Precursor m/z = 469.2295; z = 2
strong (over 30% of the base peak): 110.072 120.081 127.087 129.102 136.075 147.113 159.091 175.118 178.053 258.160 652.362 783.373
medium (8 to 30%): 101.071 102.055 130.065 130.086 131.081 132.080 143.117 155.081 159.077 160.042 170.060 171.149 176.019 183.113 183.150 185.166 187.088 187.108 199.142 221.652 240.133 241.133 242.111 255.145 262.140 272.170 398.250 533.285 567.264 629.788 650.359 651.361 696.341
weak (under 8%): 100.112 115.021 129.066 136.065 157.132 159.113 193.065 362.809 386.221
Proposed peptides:
  GPSYFNPR: 0.99
PTMs: none
Precursor error: -1.0 ppm
Intensity explained: 32%
Bond coverage: 6 of 7
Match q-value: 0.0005
Peak identities: immonium F at 120.081 | a(2) at 127.087 | immonium Y at 136.075 | b(2) at 155.081 | y(1) at 175.118 | b(3) at 242.111 | y(2)-NH3 at 255.145 | y(2) at 272.170 | y(3) at 386.221 | y(4) at 533.285 | y(5) at 696.341 | y(6) at 783.373

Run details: Proteins were subjected to digestion with trypsin. MS/MS acquired on Orbitrap Fusion. Processing: isotope clusters collapsed and converted to charge 1; other peaks left as measured.